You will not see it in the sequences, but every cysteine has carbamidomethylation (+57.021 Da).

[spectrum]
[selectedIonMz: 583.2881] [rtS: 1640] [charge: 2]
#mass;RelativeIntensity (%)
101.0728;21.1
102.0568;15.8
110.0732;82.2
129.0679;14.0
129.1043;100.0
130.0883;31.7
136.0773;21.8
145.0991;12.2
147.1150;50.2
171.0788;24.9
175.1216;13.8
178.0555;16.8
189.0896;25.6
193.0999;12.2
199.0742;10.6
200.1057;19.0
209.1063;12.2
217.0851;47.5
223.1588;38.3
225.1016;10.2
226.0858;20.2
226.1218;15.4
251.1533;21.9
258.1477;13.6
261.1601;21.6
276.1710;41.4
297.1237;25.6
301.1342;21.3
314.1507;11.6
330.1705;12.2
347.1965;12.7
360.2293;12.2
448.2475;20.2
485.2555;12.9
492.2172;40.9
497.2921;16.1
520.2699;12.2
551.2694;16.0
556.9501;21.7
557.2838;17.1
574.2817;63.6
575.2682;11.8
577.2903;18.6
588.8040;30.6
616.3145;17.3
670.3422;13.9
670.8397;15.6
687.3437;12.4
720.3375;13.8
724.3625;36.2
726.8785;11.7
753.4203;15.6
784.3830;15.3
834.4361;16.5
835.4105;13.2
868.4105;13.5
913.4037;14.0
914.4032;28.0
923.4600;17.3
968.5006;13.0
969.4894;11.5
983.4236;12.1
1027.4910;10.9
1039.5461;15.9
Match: QNAQFETAEK
Confidence in the match: 99%
Competing matches: n/a
Elemental formula: C49H76N14O19; Calculated mass: 1164.5411 Da; Bonds covered: 7 of 9; From protein: WxL domain-containing protein (RAK27_09960, A0AAW9K3C7)
Marked peaks: a1+ at 101.0728, immonium E at 102.0568, y1-H2O+ at 129.1043, y1-NH3+ at 130.0883, y1+ at 147.1150, b2-H2O+ at 225.1016, b2-NH3+ at 226.0858, y2-H2O+ at 258.1477, b3-NH3+ at 297.1237, b3+ at 314.1507, y3-NH3+ at 330.1705, y3+ at 347.1965, y4+ at 448.2475, precursor-H2O++ at 574.2817, y5+ at 577.2903, y6+ at 724.3625, y8+ at 923.4600

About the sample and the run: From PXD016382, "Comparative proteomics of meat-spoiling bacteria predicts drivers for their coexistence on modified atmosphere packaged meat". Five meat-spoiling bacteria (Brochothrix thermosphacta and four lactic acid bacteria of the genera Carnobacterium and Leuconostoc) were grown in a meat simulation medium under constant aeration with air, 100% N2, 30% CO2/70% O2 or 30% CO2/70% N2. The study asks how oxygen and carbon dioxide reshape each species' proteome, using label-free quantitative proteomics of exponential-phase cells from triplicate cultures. Conditions of this sample: material: bacterial cells; medium: meat simulation medium; time: exponential growth phase. The protease used was trypsin. Peptides were fragmented with HCD and the spectra were recorded on Q Exactive HF-X.